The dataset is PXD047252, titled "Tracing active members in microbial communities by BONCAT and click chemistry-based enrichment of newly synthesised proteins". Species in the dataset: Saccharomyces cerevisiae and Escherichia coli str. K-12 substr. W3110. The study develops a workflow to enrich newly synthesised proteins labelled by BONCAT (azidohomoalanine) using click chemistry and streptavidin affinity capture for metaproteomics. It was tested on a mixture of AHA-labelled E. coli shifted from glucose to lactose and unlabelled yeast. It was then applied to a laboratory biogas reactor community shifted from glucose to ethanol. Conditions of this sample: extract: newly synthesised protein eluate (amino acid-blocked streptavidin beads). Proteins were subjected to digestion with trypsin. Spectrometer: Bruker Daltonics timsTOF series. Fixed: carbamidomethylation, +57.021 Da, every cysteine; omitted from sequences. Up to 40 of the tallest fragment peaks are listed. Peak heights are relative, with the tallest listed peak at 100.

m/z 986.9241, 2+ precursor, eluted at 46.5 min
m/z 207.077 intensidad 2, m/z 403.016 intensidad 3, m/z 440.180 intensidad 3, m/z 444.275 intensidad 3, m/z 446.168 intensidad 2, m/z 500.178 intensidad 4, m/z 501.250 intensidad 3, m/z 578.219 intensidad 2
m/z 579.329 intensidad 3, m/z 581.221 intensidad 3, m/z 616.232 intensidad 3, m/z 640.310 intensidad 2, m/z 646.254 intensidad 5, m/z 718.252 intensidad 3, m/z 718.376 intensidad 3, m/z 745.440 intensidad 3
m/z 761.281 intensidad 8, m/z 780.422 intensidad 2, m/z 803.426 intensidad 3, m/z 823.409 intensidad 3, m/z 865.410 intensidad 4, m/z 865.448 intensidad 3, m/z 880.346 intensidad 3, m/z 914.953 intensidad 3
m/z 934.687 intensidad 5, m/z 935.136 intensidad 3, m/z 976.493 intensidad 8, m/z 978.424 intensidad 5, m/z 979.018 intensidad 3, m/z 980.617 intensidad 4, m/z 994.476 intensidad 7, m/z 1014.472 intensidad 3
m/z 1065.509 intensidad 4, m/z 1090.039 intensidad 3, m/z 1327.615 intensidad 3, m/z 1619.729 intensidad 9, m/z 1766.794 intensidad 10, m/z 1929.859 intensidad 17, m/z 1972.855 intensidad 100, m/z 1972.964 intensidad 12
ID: (carb)-YFYEDFAEFDADAAKK
Confidence: high, 90%
Modifications: carbamylation on the N-terminus; Calculated mass: 1971.8527 Da; Bond coverage: 6 of 15; From protein: Glutamate--tRNA ligase (gltX, Q8XBN2); Protein positions: 363-378; Species: Escherichia coli; Observed mass: 1971.834 Da; Stretches of unproven order: Y3-E4, F6-E8, D10-K16
Interpreted peaks: 207.077 is b1, 440.180 is FYE internal, 646.254 is b4, 718.376 is y7, 761.281 is b5, 865.448 is y8, 978.424 is precursor-NH3^2, 1327.615 is y12, 1619.729 is y14, 1766.794 is y15